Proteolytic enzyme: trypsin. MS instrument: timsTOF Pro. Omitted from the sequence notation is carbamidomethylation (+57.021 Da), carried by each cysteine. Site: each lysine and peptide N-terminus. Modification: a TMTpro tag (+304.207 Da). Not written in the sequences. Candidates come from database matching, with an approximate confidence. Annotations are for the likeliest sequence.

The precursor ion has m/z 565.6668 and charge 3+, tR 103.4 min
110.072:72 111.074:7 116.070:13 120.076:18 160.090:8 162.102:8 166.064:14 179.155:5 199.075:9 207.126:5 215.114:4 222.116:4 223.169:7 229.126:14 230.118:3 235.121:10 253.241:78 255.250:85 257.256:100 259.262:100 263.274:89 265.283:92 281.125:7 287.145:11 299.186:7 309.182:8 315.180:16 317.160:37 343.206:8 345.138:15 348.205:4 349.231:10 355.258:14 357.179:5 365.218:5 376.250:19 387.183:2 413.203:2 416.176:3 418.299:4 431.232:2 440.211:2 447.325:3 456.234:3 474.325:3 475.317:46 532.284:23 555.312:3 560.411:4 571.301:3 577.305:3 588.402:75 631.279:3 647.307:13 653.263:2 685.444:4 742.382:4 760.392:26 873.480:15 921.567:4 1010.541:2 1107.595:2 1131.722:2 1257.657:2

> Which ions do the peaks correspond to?
431.23: y5, 532.28: y6 +T, 647.31: y7 +D, 760.39: y8 +L, 873.48: y9 +I, 1010.54: y10 +H, 1107.60: y11 +P, 376.25: b1 +A, 475.32: b2 +V, 588.40: b3 +L, 685.44: b4 +P, 215.11: y2-NH3, 742.38: y8-H2O, 447.33: a2, 560.41: a3, 345.14: DTGA internal, 387.18: LDTG internal, 110.07: imm H, 111.07: imm H M+1

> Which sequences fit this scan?
#1 AVLPHILDTGAAGR (99%)

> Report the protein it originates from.
Protein disulfide-isomerase A6 (Pdia6, A0A8C2MCQ6), residues 305 to 318; it is shared, with other genes numbering 1.

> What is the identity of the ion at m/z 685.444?
You are looking at b4 at m/z 685.444, which corresponds to the first 4 residues (AVLP), charge 1+.

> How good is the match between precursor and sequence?
That is an error of -0.8 ppm, since the calculated m/z is 565.6673.